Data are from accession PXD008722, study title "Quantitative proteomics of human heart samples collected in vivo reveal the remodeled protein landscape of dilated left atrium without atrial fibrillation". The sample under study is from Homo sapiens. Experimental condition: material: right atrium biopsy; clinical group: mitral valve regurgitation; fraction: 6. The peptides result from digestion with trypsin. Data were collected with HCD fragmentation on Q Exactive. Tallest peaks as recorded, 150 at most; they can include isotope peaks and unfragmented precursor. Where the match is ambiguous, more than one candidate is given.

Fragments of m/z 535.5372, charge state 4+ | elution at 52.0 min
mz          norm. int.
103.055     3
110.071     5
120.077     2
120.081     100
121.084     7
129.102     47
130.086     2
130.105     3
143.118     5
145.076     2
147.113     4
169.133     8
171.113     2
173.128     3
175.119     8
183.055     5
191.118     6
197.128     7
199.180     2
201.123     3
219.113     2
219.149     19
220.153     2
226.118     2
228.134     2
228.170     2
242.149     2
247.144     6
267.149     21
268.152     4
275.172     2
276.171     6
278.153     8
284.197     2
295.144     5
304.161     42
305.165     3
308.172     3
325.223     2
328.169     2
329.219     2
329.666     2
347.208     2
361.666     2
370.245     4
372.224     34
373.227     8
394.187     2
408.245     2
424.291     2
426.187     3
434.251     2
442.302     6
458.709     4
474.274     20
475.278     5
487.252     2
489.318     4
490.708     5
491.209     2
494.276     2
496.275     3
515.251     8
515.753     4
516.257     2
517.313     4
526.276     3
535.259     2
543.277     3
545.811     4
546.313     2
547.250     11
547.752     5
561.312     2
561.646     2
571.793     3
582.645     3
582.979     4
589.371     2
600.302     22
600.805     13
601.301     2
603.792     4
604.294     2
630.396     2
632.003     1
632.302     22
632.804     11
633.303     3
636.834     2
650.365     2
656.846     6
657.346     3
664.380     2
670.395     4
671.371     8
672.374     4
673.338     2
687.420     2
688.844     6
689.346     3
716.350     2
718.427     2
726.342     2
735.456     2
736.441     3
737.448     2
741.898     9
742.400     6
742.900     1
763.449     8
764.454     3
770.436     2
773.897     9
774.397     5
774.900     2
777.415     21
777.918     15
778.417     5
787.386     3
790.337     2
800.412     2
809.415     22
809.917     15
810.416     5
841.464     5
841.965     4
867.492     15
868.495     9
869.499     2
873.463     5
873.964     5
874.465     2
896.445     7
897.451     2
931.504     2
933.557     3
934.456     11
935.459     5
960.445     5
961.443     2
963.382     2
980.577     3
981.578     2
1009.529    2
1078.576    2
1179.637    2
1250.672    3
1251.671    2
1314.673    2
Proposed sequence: VFFKAGLLGLLEEM(ox)RDER (prob. 0.99)
PTMs: oxidation on M14
Molecular formula: C96H155N25O28S
Theoretical neutral mass: 2138.1194 Da
Mass error: +0.1 ppm
Explained intensity: 56%
Peak annotations: y1 = 175.119, y2 = 304.161, y5^2+ = 361.666, y6^2+ = 426.187, y7^2+ = 490.708, y8^2+ = 547.250, y9^2+ = 603.792, y10^2+ = 632.302, y11^2+ = 688.844, y13^2+ = 773.897, y14^2+ = 809.415, y15^2+ = 873.463, y15^3+ = 582.645, b2 = 247.144, b6 = 650.365, b7 = 763.449, b9 = 933.557, y5-CH4SO^2+ = 329.666, y6-CH4SO^2+ = 394.187, y7-NH3 = 963.382, y7-CH4SO^2+ = 458.709, y8-CH4SO^2+ = 515.251, y9-CH4SO^2+ = 571.793, y10-CH4SO^2+ = 600.302, y11-CH4SO^2+ = 656.846, y13-CH4SO^2+ = 741.898, y14-CH4SO^2+ = 777.415, y14-H2O^2+ = 800.412, y15-CH4SO^2+ = 841.464, a2 = 219.149, a7 = 735.456, AGL internal = 242.149, GLL internal = 284.197, FKA internal = 347.208, KAGL internal = 370.245, FFKA internal = 494.276, Imm-F = 120.081, Imm-F iso1 = 121.084, a2 iso1 = 220.153, y2 iso1 = 305.165, y7^2+ iso1 = 491.209, y8-CH4SO^2+ iso1 = 515.753, y8-CH4SO^2+ iso2 = 516.257, y8^2+ iso1 = 547.752, y15^3+ iso1 = 582.979, y10-CH4SO^2+ iso1 = 600.805, y10-CH4SO^2+ iso2 = 601.301, y9^2+ iso1 = 604.294, y10^2+ iso1 = 632.804, y10^2+ iso2 = 633.303, y11-CH4SO^2+ iso1 = 657.346, y11^2+ iso1 = 689.346, y13-CH4SO^2+ iso1 = 742.400, y13-CH4SO^2+ iso2 = 742.900, b7 iso1 = 764.454, y13^2+ iso1 = 774.397, y13^2+ iso2 = 774.900, y14-CH4SO^2+ iso1 = 777.918, y14-CH4SO^2+ iso2 = 778.417, y14^2+ iso1 = 809.917, y14^2+ iso2 = 810.416, y15-CH4SO^2+ iso1 = 841.965, y15^2+ iso1 = 873.964, y15^2+ iso2 = 874.465